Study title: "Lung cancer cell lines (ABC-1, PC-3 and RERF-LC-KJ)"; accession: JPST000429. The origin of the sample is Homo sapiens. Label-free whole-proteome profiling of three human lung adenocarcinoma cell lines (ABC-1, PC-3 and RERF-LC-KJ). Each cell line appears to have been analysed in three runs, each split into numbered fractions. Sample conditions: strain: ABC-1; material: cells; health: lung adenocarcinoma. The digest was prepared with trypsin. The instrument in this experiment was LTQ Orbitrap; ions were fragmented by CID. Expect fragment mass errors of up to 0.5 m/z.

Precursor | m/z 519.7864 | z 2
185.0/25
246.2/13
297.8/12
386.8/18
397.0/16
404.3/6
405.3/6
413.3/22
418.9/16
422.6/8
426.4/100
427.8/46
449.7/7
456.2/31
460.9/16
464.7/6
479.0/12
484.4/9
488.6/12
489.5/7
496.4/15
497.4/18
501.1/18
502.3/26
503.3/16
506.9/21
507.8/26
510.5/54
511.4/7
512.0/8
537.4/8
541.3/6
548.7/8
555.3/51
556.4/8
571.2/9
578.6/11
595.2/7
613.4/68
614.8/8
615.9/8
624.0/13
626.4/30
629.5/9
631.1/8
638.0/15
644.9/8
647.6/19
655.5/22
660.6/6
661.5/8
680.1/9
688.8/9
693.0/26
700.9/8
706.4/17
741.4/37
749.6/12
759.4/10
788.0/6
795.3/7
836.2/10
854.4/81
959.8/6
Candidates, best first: {"AILDAEPGPR": "99%"}
Mods: none; Molecular formula: C45H75N13O15; Calculated mass: 1037.5506 Da; Error: +7.4 ppm; Share of listed intensity explained: 44%; Bonds covered: 5 of 9; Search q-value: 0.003; From protein: TBC1 domain family member 10A (TBC1D10A, Q9BXI6); Order taken from the database: A1-I2, P7-R10
Assigned peaks: 413.3 is b4, 426.4 is y4, 427.8 is y8^2, 484.4 is y9^2 or b5, 510.5 is precursor-18^2, 537.4 is y5-18, 555.3 is y5, 556.4 is y5+i, 613.4 is b6, 626.4 is y6, 741.4 is y7, 854.4 is y8